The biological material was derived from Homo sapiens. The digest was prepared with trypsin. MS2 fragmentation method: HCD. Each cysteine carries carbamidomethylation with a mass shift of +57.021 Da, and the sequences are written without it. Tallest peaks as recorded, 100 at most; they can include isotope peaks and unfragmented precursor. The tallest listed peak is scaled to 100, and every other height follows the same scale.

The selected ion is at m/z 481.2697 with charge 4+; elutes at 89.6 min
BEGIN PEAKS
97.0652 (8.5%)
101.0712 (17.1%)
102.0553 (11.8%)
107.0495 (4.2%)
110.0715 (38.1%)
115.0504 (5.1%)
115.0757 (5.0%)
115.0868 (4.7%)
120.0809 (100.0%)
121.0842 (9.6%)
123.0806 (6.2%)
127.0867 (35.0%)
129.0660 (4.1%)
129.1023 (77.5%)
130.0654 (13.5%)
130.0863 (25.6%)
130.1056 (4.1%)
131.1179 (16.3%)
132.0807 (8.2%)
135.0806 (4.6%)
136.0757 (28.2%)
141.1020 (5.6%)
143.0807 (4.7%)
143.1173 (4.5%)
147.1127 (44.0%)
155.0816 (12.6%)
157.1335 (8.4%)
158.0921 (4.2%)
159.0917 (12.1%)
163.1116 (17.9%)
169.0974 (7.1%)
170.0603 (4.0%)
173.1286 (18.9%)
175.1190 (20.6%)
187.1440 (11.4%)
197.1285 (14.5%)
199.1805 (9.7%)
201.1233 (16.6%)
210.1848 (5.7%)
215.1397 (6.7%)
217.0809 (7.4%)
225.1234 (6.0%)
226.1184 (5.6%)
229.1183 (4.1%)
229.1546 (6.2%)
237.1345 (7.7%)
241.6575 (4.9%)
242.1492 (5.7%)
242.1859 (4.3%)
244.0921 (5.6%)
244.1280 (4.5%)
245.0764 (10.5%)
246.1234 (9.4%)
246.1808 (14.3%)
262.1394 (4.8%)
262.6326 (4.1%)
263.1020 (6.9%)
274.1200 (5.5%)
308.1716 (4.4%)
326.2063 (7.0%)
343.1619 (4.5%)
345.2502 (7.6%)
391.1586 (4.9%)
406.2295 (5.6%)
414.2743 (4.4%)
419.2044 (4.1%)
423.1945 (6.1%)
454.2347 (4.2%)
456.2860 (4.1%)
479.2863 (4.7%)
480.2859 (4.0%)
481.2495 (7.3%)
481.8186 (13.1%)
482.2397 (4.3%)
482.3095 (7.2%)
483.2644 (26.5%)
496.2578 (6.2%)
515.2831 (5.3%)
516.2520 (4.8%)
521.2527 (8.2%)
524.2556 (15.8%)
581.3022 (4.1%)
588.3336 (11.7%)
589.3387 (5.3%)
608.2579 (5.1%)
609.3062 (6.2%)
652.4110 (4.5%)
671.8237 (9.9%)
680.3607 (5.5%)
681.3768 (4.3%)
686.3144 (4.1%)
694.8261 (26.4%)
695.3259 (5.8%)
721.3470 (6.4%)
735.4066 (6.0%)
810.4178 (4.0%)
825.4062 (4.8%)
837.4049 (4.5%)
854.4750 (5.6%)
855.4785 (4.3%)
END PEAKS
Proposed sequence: LQN(deam)EILKDLSDGIHVVK
Match confidence: 95%
Chemical formula: C85H144N22O28 | Precursor error: -1.2 ppm | Cleavages seen: 7 of 16 | Protein match: Cytoskeleton-associated protein 4 (CKAP4, Q07065) | Protein positions: 207-223 | Taxon: Homo sapiens | Precursor neutral mass: 1921.050 Da | Order not shown by the fragments: L1-Q2, N3-L9, S10-D11, G12-I13
Peak assignments: 147.1127 = y_1, 246.1808 = y_2, 345.2502 = y_3, 173.1286 = y_3²⁺, 241.6575 = y_4²⁺, 652.4110 = y_6, 854.4750 = y_8, 242.1492 = b_2, 129.1023 = y_1-H2O, 130.0863 = y_1-NH3, 229.1546 = y_2-NH3, 225.1234 = b_2-NH3, 581.3022 = b_5-H2O, 101.0712 = Q immonium, 102.0553 = E immonium, 110.0715 = H immonium, 130.1056 = y_1-H2O M+1, 855.4785 = y_8 M+1